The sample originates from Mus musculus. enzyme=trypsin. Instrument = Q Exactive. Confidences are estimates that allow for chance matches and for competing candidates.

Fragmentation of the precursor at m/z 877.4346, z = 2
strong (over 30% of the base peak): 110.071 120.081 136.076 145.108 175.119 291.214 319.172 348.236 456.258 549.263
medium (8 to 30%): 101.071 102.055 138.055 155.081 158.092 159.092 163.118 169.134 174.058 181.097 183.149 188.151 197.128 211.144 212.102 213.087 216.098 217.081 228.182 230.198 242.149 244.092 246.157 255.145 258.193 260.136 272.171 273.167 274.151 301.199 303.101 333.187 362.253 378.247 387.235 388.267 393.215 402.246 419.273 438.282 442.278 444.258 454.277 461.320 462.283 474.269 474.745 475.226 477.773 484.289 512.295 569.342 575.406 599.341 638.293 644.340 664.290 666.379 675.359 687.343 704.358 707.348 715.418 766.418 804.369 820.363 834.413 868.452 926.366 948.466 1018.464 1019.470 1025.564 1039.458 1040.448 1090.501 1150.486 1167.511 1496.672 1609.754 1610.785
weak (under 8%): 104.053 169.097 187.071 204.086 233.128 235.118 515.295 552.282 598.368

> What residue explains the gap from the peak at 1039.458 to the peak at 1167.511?
The spacing comes out at 128.053. That corresponds to glutamine (Q), residue mass 128.059.

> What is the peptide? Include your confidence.
[iTRAQ4plex]-IESIQLMMDSETGR, firm

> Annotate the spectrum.
101.07 (Imm-Q); 102.06 (Imm-E); 104.05 (Imm-M); 145.11 (whole tag); 158.09 (y1-NH3); 175.12 (y1); 230.20 (a1); 258.19 (b1); 333.19 (y3); 387.24 (b2); 456.26 (b3-H2O); 474.27 (b3); 549.26 (y5); 569.34 (b4-H2O); 664.29 (y6); 715.42 (b5); 926.37 (y8); 1039.46 (y9); 1150.49 (y10-NH3); 1167.51 (y10); 1496.67 (y13)

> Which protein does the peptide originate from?
RNA-binding protein 39 (Rbm39, Q8VH51), residues 276 to 289.